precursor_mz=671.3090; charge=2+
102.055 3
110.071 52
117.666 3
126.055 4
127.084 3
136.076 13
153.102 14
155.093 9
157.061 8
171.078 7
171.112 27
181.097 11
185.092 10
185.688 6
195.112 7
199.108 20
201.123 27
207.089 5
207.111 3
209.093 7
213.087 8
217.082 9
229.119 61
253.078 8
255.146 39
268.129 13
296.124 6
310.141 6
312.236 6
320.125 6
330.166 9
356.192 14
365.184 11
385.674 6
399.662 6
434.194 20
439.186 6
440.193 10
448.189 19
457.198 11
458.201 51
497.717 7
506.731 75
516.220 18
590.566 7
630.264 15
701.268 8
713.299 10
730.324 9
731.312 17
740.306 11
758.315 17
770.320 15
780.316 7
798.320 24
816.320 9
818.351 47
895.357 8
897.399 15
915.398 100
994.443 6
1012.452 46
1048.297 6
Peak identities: y2+ at 255.146, y3+ at 356.192, y4+ at 516.220, y5+ at 630.264, y6+ at 731.312, y7+ at 818.351, y8+ at 915.398, y8++ at 458.201, y9+ at 1012.452, y9++ at 506.731, b2+ at 229.119, b3+ at 330.166, y6-H2O+ at 713.299, y8-H2O+ at 897.399, y9-H2O+ at 994.443, y9-H2O++ at 497.717, a2+ at 201.123, int. TP-CO at 171.112, int. TP-H2O at 181.097, int. PS at 185.092, int. PP at 195.112, int. TP at 199.108, int. DT at 217.082, imm. H at 110.071
Leading candidate: IDTPPSTNC(+57.02)THV, 0.99
Modified residues: carbamidomethylation on C9
Calculated monoisotopic mass: 1340.6031 Da
Mass error: +0.3 ppm
Intensity explained: 67%
Backbone bonds with an ion: 9 of 11
Precursor neutral mass: 1340.603 Da
Residues the ladder does not order: I1-D2, H11-V12

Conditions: Sample details: run type: standard. Fragmentation | HCD. Sample: chemically synthesised peptides.